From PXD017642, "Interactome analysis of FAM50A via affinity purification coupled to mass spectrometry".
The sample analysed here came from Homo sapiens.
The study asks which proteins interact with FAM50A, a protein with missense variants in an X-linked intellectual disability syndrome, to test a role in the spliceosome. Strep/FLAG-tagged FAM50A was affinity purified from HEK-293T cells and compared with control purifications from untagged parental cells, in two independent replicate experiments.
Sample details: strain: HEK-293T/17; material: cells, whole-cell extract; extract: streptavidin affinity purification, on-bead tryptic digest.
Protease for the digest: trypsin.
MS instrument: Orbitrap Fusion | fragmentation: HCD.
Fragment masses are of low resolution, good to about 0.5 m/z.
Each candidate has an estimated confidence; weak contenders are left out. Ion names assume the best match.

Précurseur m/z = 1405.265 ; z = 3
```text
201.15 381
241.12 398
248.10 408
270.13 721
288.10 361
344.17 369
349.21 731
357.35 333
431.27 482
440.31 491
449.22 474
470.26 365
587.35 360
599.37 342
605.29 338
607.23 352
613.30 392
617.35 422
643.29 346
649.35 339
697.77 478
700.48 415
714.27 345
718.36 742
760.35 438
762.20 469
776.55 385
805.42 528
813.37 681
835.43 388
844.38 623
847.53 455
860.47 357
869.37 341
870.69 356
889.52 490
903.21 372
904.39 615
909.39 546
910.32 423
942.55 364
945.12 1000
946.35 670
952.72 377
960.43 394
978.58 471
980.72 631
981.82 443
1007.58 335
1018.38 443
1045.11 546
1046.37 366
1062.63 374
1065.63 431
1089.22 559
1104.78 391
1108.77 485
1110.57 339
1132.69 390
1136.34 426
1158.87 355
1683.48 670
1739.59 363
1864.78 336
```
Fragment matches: 248.10 is y2+, 349.21 is y3+, 1136.34 is y9+, 945.12 is y15++, 1045.11 is y17++, 1739.59 is y29++, 201.15 is b2+, 288.10 is b3+, 978.58 is b9+, 869.37 is y21+++ or b16++
Peptide call: ISSLSFTLEEEEEGGEEEEEAAMYEEEMEREEITTK isolated at M+1
P(correct): 0.25
Measured neutral mass: 4212.773 Da (M+1 peak)